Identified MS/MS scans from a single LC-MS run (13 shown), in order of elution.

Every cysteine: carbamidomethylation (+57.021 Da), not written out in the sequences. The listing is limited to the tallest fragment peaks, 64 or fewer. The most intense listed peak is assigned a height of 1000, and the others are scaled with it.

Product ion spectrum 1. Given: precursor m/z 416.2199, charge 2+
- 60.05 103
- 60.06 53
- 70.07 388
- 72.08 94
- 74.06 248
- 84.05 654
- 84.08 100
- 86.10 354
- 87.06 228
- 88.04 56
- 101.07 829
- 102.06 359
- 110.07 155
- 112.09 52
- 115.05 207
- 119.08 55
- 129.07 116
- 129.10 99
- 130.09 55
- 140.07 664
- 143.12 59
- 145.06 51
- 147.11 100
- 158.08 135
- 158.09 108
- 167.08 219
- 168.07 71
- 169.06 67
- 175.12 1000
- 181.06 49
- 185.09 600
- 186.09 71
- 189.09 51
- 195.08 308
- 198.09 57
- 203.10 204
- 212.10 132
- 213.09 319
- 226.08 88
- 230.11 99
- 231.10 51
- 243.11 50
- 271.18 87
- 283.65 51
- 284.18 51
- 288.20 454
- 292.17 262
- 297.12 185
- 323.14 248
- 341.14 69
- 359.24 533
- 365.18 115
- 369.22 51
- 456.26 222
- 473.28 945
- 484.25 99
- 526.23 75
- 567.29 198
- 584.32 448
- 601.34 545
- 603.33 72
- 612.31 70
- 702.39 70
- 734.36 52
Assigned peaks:
* 74.06 = imm T
* 84.05 = imm E-H2O
* 86.10 = imm L/I
* 87.06 = imm N
* 101.07 = imm Q
* 102.06 = a1+
* 112.09 = imm R-NH3
* 158.09 = y1-NH3+
* 175.12 = y1+
* 186.09 = internal-NA
* 203.10 = a2+
* 212.10 = internal-TQ-H2O
* 213.09 = b2-H2O+
* 230.11 = internal-TQ
* 231.10 = b2+
* 243.11 = internal-QN
* 271.18 = y2-NH3+
* 288.20 = y2+
* 341.14 = b3-H2O+
* 359.24 = y3+
* 456.26 = y4-NH3+
* 473.28 = y4+
* 526.23 = b5-H2O+
* 584.32 = y5-NH3+
* 601.34 = y5+
* 702.39 = y6+
First choice: ETQNALR - very strong, 99%
Monoisotopic mass: 830.4246 Da | Explained intensity: 60% | Bonds covered: 6 of 6 | Residues the ladder does not order: none

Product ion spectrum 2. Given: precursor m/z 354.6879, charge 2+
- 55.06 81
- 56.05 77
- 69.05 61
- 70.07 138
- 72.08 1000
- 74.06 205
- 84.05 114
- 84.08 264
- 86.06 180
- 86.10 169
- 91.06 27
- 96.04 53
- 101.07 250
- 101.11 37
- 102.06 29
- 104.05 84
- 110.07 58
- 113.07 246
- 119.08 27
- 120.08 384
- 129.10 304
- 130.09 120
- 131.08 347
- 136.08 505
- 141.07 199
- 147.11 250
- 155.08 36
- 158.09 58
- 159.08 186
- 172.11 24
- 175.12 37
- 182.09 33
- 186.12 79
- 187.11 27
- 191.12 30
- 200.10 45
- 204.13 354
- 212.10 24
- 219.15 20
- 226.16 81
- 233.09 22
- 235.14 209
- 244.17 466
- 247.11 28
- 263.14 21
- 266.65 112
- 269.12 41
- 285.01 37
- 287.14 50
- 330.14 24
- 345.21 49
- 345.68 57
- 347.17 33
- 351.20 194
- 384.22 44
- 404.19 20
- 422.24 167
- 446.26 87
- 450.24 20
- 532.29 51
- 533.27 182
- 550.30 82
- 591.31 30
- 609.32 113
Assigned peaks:
* 74.06 = imm T
* 84.05 = imm Q-NH3
* 84.08 = imm K-NH3
* 101.07 = imm Q
* 101.11 = imm K
* 120.08 = imm F
* 129.10 = y1-H2O+
* 130.09 = y1-NH3+
* 131.08 = a2+
* 141.07 = b2-H2O+
* 147.11 = y1+
* 159.08 = b2+
* 186.12 = y2-H2O+
* 187.11 = y2-NH3+
* 204.13 = y2+
* 269.12 = b3-H2O+
* 287.14 = b3+
* 345.68 = precursor-H2O++
* 347.17 = internal-QAF
* 351.20 = y3+
* 404.19 = internal-QAFG
* 422.24 = y4+
* 533.27 = y5-NH3+
* 550.30 = y5+
First choice: GTQAFGK - very strong, 99%
Monoisotopic mass: 707.3602 Da | Explained intensity: 47% | Bonds covered: 5 of 6 | Residues the ladder does not order: G1-T2

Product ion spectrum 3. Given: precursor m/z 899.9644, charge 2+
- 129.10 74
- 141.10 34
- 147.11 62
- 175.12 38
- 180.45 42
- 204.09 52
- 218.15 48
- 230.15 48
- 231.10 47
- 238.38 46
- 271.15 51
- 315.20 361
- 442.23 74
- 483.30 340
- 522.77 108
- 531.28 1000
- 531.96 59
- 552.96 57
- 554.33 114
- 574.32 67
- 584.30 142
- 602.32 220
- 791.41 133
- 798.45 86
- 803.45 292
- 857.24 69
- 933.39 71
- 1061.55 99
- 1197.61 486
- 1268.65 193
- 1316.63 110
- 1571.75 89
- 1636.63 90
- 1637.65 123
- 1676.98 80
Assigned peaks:
* 129.10 = y1-H2O+
* 147.11 = y1+
* 218.15 = y2+
* 230.15 = b2+
* 231.10 = internal-TE
* 315.20 = y3+
* 442.23 = b4-H2O+
* 483.30 = y5+
* 531.28 = b5+
* 554.33 = y6+
* 574.32 = a6+
* 584.30 = b6-H2O+
* 602.32 = b6+
* 791.41 = b16++
* 1197.61 = y12+
* 1268.65 = y13+
* 1316.63 = b13+
First choice: KTETAAPETTQSAPAPAK - strong, 90%
Monoisotopic mass: 1797.9109 Da | Explained intensity: 70% | Bonds covered: 8 of 17 | Residues the ladder does not order: K1-T2, E3-A5, P7-S12, P14-A15

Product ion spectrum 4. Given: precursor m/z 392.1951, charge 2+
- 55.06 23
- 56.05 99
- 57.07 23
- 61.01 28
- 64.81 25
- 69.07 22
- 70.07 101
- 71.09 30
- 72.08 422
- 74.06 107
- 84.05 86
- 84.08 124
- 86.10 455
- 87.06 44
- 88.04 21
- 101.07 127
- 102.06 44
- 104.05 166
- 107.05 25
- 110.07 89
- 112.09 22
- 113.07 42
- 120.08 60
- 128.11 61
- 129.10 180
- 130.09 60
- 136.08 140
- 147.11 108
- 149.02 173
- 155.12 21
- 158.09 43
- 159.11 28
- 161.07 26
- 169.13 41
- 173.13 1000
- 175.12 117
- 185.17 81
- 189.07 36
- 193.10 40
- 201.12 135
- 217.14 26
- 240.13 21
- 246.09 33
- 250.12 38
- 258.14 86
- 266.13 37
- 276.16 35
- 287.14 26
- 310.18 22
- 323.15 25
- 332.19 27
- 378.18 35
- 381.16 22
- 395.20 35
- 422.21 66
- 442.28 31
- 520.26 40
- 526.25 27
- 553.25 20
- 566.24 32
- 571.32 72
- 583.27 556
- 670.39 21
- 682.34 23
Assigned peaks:
* 72.08 = imm V
* 74.06 = a1+
* 104.05 = imm M
* 112.09 = imm R-NH3
* 136.08 = imm Y
* 158.09 = y1-NH3+
* 161.07 = internal-GM-CO
* 173.13 = a2+
* 175.12 = y1+
* 189.07 = internal-GM
* 201.12 = b2+
* 240.13 = b3-H2O+
* 246.09 = internal-GMG
* 258.14 = b3+
* 378.18 = y3-NH3+
* 395.20 = y3+
* 526.25 = y4+
* 566.24 = y5-NH3+
* 583.27 = y5+
* 682.34 = y6+
First choice: TVGMGYR - very strong, 99%
Monoisotopic mass: 782.3745 Da | Explained intensity: 53% | Bonds covered: 5 of 6 | Residues the ladder does not order: G5-Y6

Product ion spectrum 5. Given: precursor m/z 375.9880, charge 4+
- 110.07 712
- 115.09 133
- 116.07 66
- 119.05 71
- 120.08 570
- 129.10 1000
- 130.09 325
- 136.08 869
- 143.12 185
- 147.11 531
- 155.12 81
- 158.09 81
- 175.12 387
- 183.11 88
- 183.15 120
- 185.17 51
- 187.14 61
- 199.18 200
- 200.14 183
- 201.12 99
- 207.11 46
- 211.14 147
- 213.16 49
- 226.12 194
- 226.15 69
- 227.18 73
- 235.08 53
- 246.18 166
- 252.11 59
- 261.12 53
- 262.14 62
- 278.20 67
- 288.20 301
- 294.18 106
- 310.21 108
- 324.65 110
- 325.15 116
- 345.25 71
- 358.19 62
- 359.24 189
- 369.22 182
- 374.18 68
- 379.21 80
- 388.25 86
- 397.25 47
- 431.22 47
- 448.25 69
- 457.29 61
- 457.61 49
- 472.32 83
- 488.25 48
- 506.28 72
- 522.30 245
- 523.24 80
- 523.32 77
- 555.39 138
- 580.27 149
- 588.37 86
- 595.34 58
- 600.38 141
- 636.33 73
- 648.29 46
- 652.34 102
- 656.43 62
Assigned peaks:
* 110.07 = imm H
* 129.10 = y1-H2O+
* 130.09 = y1-NH3+
* 147.11 = y1+
* 246.18 = y2+
* 278.20 = y5++
* 310.21 = internal-PLV
* 345.25 = y3+
* 379.21 = internal-VAAH
* 388.25 = y7-H2O++
* 397.25 = y7++
* 522.30 = b10++
* 555.39 = y5+
* 656.43 = y6+
First choice: LKPQVAAHTPLVVK - very strong, 99%
Monoisotopic mass: 1499.9188 Da | Explained intensity: 36% | Bonds covered: 7 of 13 | Residues the ladder does not order: L1-A7

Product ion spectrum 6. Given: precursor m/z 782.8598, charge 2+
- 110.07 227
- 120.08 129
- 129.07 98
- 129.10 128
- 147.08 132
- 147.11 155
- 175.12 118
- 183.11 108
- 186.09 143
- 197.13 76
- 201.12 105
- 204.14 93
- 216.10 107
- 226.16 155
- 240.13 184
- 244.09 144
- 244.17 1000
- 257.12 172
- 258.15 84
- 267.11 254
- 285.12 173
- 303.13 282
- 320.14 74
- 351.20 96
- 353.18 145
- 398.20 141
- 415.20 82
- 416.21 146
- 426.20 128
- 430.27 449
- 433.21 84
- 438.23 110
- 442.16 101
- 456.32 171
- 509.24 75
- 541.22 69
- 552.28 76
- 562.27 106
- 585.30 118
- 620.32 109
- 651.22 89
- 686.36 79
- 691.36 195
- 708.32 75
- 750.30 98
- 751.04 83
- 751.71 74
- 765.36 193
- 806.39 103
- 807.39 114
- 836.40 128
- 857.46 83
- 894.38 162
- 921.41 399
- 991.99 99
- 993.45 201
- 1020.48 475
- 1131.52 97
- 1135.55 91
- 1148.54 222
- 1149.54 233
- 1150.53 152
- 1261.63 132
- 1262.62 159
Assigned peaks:
* 120.08 = imm F
* 129.10 = y1-H2O+
* 147.11 = y1+
* 183.11 = b2-H2O+
* 201.12 = b2+
* 216.10 = internal-SGA
* 226.16 = y2-H2O+
* 240.13 = b3-H2O+
* 244.17 = y2+
* 258.15 = b3+
* 426.20 = b5-NH3+
* 708.32 = y6+
* 765.36 = y7+
* 894.38 = y8+
* 993.45 = y9+
First choice: LSGANEVEGSDFDPK - very strong, 99%
Monoisotopic mass: 1563.7053 Da | Explained intensity: 29% | Bonds covered: 8 of 14 | Residues the ladder does not order: L1-S2, A4-E6, S10-D13

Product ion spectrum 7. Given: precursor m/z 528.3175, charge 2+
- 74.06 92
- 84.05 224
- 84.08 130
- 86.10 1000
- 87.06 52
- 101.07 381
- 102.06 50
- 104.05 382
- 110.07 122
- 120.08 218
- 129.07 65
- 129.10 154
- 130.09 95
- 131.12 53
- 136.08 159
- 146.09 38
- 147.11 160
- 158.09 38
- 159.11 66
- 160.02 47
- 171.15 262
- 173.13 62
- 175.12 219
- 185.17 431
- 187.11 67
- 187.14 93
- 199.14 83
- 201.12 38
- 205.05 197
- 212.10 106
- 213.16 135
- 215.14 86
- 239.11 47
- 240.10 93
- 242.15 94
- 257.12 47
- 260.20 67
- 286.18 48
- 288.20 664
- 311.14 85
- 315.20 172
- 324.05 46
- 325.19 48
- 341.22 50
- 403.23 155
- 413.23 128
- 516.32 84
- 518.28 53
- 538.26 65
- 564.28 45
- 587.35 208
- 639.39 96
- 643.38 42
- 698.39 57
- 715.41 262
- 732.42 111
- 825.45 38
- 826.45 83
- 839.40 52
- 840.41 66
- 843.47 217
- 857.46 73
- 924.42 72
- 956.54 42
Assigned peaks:
* 84.05 = imm Q-NH3
* 86.10 = imm L/I
* 101.07 = imm Q
* 158.09 = y1-NH3+
* 175.12 = y1+
* 185.17 = a2+
* 213.16 = b2+
* 242.15 = internal-LQ
* 257.12 = internal-QQ
* 288.20 = y2+
* 341.22 = b3+
* 403.23 = y3+
* 413.23 = y7-H2O++
* 516.32 = y4+
* 587.35 = y5+
* 698.39 = y6-NH3+
* 715.41 = y6+
* 825.45 = y7-H2O+
* 826.45 = y7-NH3+
* 843.47 = y7+
First choice: VLQQAIDLR - very strong, 99%
Monoisotopic mass: 1054.6135 Da | Explained intensity: 52% | Bonds covered: 7 of 8 | Residues the ladder does not order: V1-L2

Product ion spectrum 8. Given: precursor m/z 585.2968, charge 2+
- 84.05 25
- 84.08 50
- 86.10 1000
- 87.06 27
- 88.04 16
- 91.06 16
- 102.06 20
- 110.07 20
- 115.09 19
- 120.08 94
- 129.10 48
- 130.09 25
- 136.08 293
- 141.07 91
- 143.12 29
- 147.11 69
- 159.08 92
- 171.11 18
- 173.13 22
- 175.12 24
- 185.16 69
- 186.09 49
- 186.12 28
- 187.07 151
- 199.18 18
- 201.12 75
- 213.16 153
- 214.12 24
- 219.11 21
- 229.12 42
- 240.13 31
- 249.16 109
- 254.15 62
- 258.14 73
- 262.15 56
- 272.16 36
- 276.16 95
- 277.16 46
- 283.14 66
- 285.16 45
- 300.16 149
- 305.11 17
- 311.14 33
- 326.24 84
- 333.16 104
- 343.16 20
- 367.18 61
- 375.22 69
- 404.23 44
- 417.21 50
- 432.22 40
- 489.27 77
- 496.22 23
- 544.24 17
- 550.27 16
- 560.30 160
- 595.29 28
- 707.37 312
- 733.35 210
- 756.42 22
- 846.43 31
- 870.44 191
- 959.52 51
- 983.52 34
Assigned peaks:
* 84.05 = imm E-H2O
* 84.08 = imm K-NH3
* 86.10 = imm L/I
* 87.06 = imm N
* 88.04 = imm D
* 102.06 = imm E
* 120.08 = imm F
* 129.10 = y1-H2O+
* 130.09 = y1-NH3+
* 136.08 = imm Y
* 147.11 = y1+
* 159.08 = a2+
* 186.09 = internal-AN
* 186.12 = internal-NV-CO
* 187.07 = b2+
* 201.12 = internal-DL-CO
* 214.12 = internal-NV
* 219.11 = internal-FA
* 229.12 = internal-DL
* 249.16 = internal-LY-CO
* 258.14 = y2-H2O+
* 272.16 = a3+
* 276.16 = y2+
* 277.16 = internal-LY
* 283.14 = internal-YF-CO
* 285.16 = internal-ANV
* 300.16 = b3+
* 311.14 = internal-YF
* 333.16 = internal-FAN
* 343.16 = internal-NVE
* 375.22 = y3+
* 432.22 = internal-FANV
* 489.27 = y4+
* 496.22 = internal-YFAN
* 560.30 = y5+
* 707.37 = y6+
* 870.44 = y7+
* 983.52 = y8+
First choice: ADLYFANVEK - very strong, 99%
Monoisotopic mass: 1168.5764 Da | Explained intensity: 75% | Bonds covered: 8 of 9 | Residues the ladder does not order: A1-D2

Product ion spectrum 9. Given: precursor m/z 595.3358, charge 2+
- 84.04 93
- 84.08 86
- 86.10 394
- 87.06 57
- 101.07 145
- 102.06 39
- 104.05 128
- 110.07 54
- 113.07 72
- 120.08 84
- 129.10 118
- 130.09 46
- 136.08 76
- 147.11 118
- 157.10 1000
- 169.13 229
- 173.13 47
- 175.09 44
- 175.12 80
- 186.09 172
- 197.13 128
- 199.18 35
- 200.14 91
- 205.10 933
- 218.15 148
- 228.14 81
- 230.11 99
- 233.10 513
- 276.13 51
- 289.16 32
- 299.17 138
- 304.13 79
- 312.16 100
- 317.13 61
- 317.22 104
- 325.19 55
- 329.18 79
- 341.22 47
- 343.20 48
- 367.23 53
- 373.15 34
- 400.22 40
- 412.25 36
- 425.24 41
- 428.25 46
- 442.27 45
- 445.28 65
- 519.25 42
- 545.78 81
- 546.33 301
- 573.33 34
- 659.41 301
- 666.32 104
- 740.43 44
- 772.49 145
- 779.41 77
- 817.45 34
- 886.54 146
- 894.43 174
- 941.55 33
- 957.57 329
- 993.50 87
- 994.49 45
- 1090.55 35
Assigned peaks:
* 84.04 = imm Q-NH3
* 84.08 = imm K-NH3
* 86.10 = imm L/I
* 87.06 = imm N
* 101.07 = imm Q
* 104.05 = imm M
* 129.10 = y1-H2O+
* 130.09 = y1-NH3+
* 147.11 = y1+
* 186.09 = internal-AN
* 200.14 = y2-H2O+
* 205.10 = a2+
* 218.15 = y2+
* 228.14 = internal-NL
* 230.11 = internal-TQ
* 233.10 = b2+
* 276.13 = a3+
* 299.17 = internal-ANL
* 304.13 = b3+
* 317.13 = internal-MAN
* 317.22 = y3+
* 325.19 = internal-ITQ-H2O
* 329.18 = internal-TQV
* 341.22 = internal-NLI
* 343.20 = internal-ITQ
* 400.22 = internal-TQVA
* 412.25 = internal-ANLI
* 428.25 = y4-NH3+
* 442.27 = internal-NLIT
* 445.28 = y4+
* 546.33 = y5+
* 659.41 = y6+
* 772.49 = y7+
* 886.54 = y8+
* 957.57 = y9+
First choice: TMANLITQVAK - very strong, 99%
Monoisotopic mass: 1188.6536 Da | Explained intensity: 64% | Bonds covered: 9 of 10 | Residues the ladder does not order: T1-M2
Likely also present: VPVDLFTENR (2+), giving y1+ 175.12, b2+ 197.13, y2+ 289.16, y4+ 519.25, y5+ 666.32, y6+ 779.41, y7+ 894.43, y8+ 993.50, y9+ 1090.55

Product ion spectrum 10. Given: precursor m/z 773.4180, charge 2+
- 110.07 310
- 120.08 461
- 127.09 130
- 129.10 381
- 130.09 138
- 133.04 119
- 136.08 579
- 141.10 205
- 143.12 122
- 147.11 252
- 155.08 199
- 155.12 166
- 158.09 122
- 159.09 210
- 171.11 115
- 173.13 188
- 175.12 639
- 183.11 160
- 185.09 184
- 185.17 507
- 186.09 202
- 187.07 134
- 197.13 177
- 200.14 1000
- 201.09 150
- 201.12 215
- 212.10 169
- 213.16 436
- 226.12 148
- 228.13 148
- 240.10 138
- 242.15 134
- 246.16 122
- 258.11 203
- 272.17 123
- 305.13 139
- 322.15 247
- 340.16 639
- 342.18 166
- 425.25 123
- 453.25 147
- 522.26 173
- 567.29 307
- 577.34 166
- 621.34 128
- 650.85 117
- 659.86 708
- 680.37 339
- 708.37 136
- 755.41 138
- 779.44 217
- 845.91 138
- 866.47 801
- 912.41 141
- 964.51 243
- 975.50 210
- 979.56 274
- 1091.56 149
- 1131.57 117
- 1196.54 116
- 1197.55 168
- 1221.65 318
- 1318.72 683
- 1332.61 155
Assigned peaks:
* 136.08 = imm Y
* 158.09 = y1-NH3+
* 175.12 = y1+
* 200.14 = a2+
* 212.10 = internal-PGG
* 228.13 = b2+
* 246.16 = y2+
* 340.16 = internal-PGGQ
* 453.25 = internal-PGGQI
* 567.29 = b6+
* 650.85 = y13-H2O++
* 659.86 = y13++
* 680.37 = b7+
* 779.44 = y7+
* 866.47 = b9+
* 979.56 = b10+
* 1221.65 = y12+
* 1318.72 = y13+
First choice: NIPGGQISVLSYAAR - strong, 90%
Monoisotopic mass: 1544.8311 Da | Explained intensity: 46% | Bonds covered: 9 of 14 | Residues the ladder does not order: N1-I2, G4-Q6, S11-A13

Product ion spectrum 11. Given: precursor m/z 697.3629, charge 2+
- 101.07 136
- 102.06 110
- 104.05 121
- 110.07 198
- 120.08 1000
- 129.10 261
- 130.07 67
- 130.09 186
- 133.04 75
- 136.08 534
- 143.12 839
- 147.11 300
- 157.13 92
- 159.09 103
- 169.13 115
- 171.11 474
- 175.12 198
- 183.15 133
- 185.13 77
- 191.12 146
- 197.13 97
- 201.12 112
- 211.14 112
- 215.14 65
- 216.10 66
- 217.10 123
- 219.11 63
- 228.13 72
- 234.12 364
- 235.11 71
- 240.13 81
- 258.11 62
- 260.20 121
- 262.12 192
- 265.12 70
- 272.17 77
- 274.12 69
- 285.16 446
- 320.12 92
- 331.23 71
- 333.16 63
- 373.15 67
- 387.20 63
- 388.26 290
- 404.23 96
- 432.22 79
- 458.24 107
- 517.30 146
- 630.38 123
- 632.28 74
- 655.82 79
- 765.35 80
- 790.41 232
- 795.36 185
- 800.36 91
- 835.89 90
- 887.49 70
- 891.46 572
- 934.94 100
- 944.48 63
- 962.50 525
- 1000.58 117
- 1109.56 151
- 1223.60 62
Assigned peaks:
* 102.06 = imm E
* 120.08 = imm F
* 129.10 = y1-H2O+
* 130.09 = y1-NH3+
* 133.04 = imm C(cam)
* 143.12 = a2+
* 147.11 = y1+
* 157.13 = internal-AL-CO
* 171.11 = b2+
* 185.13 = internal-AL
* 191.12 = internal-FA-CO
* 219.11 = internal-FA
* 228.13 = internal-LN
* 234.12 = internal-NF-CO
* 258.11 = internal-EGA
* 260.20 = y2+
* 262.12 = internal-NF
* 285.16 = b3+
* 331.23 = y3+
* 333.16 = internal-NFA
* 388.26 = y4+
* 404.23 = a4+
* 432.22 = b4+
* 517.30 = y5+
* 630.38 = y6+
* 790.41 = y7+
* 891.46 = y8+
* 944.48 = y9-H2O+
* 962.50 = y9+
* 1109.56 = y10+
* 1223.60 = y11+
First choice: GLNFATCLEGALK - very strong, 99%
Monoisotopic mass: 1392.7071 Da | Explained intensity: 66% | Bonds covered: 11 of 12 | Residues the ladder does not order: G1-L2

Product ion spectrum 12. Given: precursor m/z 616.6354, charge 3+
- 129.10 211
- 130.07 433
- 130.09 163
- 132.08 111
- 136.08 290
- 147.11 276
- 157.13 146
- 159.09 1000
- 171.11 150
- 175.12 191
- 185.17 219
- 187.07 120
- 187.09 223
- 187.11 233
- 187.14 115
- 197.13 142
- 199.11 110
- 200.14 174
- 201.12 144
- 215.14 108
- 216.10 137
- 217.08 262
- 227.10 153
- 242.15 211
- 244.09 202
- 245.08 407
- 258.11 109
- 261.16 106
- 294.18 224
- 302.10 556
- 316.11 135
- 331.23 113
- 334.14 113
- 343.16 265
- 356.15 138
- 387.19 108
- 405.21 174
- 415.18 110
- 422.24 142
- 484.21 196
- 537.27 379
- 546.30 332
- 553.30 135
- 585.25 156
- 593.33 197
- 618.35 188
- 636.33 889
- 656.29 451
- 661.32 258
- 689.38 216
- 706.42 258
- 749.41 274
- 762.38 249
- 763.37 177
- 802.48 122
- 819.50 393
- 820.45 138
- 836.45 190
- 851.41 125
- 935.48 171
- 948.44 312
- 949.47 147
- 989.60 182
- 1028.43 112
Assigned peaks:
* 129.10 = y1-H2O+
* 130.09 = y1-NH3+
* 147.11 = y1+
* 159.09 = imm W
* 171.11 = a2+
* 199.11 = b2+
* 258.11 = internal-ADA
* 294.18 = y2+
* 343.16 = internal-VDQ
* 356.15 = internal-PEE
* 405.21 = y3-NH3+
* 422.24 = y3+
* 484.21 = internal-PEEQ
* 537.27 = y4+
* 585.25 = b5+
* 636.33 = y5+
* 656.29 = b6+
* 749.41 = y6+
* 820.45 = y7+
* 935.48 = y8+
* 1028.43 = b9+
First choice: TPEEQAWADAIVDQFK - very strong, 99%
Monoisotopic mass: 1846.8737 Da | Explained intensity: 40% | Bonds covered: 11 of 15 | Residues the ladder does not order: T1-P2, E3-Q5, W7-A8

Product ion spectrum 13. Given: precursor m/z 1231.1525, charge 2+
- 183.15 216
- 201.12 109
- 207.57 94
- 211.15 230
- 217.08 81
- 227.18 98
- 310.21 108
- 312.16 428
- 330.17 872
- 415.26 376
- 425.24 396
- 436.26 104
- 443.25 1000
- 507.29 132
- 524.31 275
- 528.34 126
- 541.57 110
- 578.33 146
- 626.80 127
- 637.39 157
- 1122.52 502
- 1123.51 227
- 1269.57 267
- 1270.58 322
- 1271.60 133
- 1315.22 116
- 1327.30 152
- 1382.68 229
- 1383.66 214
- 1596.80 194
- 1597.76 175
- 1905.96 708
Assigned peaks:
* 183.15 = internal-IP-CO
* 201.12 = b2+
* 211.15 = internal-IP
* 217.08 = internal-SE
* 227.18 = internal-II
* 310.21 = internal-PLV
* 312.16 = b3-H2O+
* 330.17 = b3+
* 415.26 = a4+
* 425.24 = b4-H2O+
* 436.26 = y4+
* 443.25 = b4+
* 507.29 = y5+
* 524.31 = internal-PLVDV
* 578.33 = y6+
* 637.39 = internal-PLVDVL
* 1122.52 = y11+
* 1269.57 = y12+
* 1270.58 = y12+ iso1
* 1382.68 = y13+
* 1905.96 = y18+
First choice: LSEIIPLVDVLFGNEDEAAAFAK - strong, 90%
Monoisotopic mass: 2460.2788 Da | Explained intensity: 80% | Bonds covered: 10 of 22 | Residues the ladder does not order: L1-S2, P6-V10, G13-E17, A20-K23

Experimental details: Digestion: trypsin. The technique used to fragment the peptides was HCD.